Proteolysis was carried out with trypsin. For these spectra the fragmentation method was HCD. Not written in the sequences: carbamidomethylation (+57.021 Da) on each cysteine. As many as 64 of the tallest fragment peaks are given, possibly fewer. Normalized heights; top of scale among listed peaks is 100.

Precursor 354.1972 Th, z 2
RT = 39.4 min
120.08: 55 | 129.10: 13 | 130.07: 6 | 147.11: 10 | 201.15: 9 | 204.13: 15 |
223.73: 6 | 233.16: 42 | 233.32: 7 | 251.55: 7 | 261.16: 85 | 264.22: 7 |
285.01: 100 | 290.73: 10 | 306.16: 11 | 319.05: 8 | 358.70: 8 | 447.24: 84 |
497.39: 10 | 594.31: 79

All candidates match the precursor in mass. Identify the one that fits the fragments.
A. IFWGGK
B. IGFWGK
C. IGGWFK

Answer: A
Matched b and y ions per candidate: 5 for A, 3 for B and 2 for C.

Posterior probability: 0.98
Fragment assignments: 261.16 -> b2 | 447.24 -> b3 | 594.31 -> y5 | 120.08 -> imm(F) | 233.16 -> a2 | 204.13 -> y2 | 129.10 -> y1-H2O | 147.11 -> y1